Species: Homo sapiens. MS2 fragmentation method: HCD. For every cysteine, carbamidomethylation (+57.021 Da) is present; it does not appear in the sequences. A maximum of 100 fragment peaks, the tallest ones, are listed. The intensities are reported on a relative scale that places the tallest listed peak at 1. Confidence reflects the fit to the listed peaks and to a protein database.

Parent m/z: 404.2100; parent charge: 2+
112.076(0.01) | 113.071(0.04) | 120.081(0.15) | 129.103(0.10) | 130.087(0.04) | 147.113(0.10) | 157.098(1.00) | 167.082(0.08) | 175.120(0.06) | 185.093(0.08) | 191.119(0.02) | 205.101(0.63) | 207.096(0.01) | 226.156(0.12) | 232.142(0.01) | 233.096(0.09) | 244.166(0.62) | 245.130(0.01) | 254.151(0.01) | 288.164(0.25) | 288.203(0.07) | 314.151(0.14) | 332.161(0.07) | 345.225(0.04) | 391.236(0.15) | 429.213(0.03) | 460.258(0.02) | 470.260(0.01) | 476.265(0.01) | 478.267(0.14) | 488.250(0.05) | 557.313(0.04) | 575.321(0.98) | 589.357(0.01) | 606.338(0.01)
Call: TMPSFPK - 99%
Mods: none
Molecular formula: C37H58N8O10S
Calculated monoisotopic mass: 806.3997 Da
Mass error: +7.2 ppm
Explained intensity: 93%
Bond coverage: 5 of 6
Observed mass: 806.405 Da
Matched peaks: 120.081 immonium F | 129.103 y1-18 | 130.087 y1-17 | 147.113 y1 | 157.098 int(PS-28) | 167.082 int(PS-18) | 185.093 int(PS) | 205.101 a2 | 226.156 y2-18 | 233.096 b2 | 244.166 y2 | 245.130 int(FP) | 288.164 y5^2 | 314.151 int(PSF-18) | 332.161 int(PSF) | 391.236 y3 | 429.213 int(PSFP) | 460.258 y4-18 | 478.267 y4 | 557.313 y5-18 | 575.321 y5